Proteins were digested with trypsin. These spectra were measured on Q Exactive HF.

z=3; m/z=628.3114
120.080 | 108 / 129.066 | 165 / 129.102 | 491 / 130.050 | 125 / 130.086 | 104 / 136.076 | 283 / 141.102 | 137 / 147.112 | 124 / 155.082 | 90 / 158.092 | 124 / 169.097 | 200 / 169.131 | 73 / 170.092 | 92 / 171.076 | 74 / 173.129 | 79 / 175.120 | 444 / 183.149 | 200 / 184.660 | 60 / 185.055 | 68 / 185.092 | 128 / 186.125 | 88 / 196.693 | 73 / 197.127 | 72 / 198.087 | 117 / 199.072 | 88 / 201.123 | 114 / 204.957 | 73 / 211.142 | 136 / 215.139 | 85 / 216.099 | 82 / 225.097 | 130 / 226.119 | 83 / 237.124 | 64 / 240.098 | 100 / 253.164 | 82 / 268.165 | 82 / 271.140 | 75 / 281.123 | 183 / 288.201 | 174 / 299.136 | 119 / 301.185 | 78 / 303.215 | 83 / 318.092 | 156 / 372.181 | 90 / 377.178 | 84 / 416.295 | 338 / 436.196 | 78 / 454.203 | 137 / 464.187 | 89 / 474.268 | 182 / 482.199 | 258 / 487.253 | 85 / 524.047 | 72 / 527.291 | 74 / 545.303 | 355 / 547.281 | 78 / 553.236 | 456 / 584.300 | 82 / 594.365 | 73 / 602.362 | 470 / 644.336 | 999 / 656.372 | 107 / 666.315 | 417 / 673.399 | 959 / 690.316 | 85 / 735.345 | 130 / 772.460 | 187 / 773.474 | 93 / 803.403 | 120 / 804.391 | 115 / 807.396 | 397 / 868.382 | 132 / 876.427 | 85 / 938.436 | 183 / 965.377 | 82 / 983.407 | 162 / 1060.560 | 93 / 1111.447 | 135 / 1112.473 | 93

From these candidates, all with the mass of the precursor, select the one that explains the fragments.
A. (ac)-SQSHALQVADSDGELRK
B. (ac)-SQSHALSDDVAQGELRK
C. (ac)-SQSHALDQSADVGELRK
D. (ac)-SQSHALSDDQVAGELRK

D = (ac)-SQSHALSDDQVAGELRK.

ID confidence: 99%
Fragment annotation: y1-H2O = 129.10, b1 = 130.05, y1-NH3 = 130.09, y1 = 147.11, b2-H2O = 240.10, y2 = 303.22, internal SDD = 318.09, b7++ = 377.18, y3 = 416.30, a4 = 454.20, b4-H2O = 464.19, b4 = 482.20, b5 = 553.24, y5 = 602.36, y6-NH3 = 656.37, b6 = 666.32, y6 = 673.40, b7-H2O = 735.35, y7 = 772.46, b8 = 868.38, b9 = 983.41, b10 = 1111.45